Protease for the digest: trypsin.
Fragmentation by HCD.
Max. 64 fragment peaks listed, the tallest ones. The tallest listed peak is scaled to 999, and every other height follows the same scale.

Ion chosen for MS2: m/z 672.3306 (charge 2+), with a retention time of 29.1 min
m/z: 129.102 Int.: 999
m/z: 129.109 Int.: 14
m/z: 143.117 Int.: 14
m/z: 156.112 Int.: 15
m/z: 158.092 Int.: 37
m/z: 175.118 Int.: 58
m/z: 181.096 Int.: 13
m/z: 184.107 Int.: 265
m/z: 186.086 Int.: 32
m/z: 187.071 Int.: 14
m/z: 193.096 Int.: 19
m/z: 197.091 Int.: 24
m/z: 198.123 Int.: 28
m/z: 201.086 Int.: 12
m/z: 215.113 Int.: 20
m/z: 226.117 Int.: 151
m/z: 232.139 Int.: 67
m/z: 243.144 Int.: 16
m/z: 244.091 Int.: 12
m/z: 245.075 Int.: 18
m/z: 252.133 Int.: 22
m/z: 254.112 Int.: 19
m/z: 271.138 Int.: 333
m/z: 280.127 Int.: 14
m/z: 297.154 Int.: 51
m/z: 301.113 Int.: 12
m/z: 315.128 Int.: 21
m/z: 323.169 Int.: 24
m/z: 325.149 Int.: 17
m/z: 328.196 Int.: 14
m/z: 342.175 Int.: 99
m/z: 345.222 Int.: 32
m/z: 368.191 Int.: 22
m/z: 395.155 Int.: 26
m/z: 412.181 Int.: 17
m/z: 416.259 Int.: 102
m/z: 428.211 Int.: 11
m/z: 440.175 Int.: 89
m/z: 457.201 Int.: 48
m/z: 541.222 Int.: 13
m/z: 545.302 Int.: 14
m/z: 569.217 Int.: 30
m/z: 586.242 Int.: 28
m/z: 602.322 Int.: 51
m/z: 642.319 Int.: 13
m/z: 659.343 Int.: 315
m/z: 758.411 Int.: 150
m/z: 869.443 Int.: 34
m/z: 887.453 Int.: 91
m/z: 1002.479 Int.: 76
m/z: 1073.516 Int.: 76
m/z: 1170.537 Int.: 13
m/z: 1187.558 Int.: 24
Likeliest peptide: (cam)-VNADEVGGEALGR (0.75)
Peak assignments:
- y1, 175.118
- y2, 232.139
- y3, 345.222
- y4, 416.259
- y5, 545.302
- y6, 602.322
- y7, 659.343
- y8, 758.411
- y9, 887.453
- y10, 1002.479
- y11, 1073.516
- y12, 1187.558
- b2, 271.138
- b3, 342.175
- b4, 457.201
- b5, 586.242
- y1-NH3, 158.092
- y2-NH3, 215.113
- y3-NH3, 328.196
- y7-NH3, 642.319
- y9-H2O, 869.443
- y12-NH3, 1170.537
- b2-NH3, 254.112
- b3-NH3, 325.149
- b4-NH3, 440.175
- b5-NH3, 569.217
- a1, 129.102
- a2, 243.144
- internal NA, 186.086
- internal AD, 187.071
- internal EA, 201.086
- internal GGE, 244.091
- internal DE, 245.075
- internal NAD, 301.113
- internal GGEA, 315.128